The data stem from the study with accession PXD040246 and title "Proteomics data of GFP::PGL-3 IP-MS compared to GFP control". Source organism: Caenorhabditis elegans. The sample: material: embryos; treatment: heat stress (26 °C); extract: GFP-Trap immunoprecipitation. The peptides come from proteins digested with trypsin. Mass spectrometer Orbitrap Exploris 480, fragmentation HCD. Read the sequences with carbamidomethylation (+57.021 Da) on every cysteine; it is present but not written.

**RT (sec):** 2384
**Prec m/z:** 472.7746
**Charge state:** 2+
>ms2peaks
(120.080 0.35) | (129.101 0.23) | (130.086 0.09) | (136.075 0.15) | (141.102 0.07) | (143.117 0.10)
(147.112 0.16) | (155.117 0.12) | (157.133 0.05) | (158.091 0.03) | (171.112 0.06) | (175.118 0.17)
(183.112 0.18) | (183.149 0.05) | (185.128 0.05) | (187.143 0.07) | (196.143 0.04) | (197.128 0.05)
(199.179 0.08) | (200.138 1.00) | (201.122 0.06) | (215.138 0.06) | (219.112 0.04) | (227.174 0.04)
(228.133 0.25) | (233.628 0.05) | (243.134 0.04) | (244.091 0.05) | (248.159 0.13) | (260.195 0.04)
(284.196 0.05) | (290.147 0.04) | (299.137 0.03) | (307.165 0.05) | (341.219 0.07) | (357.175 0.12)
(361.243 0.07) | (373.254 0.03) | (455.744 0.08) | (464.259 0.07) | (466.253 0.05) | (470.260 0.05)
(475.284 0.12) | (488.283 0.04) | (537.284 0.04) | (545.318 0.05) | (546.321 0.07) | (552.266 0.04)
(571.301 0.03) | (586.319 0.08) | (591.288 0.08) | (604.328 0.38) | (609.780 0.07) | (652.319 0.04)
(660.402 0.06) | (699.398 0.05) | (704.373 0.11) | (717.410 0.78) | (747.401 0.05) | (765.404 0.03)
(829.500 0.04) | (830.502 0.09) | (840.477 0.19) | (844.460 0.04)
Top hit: NLLENLTK 99%
Modifications: none
Calculated monoisotopic mass: 943.5338 Da
Bond coverage: 7 of 7
From protein: Uncharacterized protein C06E1.9 (C06E1.9, P34304)
Residues: 75-82
Identified fragments:
ion	m/z
y1	147.112
y2	248.159
y3	361.243
y4	475.284
y5	604.328
y6	717.410
y7	830.502
b2	228.133
b3	341.219
b4	470.260
y1-H2O	129.101
y1-NH3	130.086
y5-H2O	586.319
y6-H2O	699.398
a2	200.138
parent-NH3(2+)	464.259
internal LT-CO	187.143
internal LT-H2O	197.128
internal LL-CO	199.179
internal LT	215.138
internal LL	227.174
internal LE	243.134
internal EN	244.091
internal LEN	357.175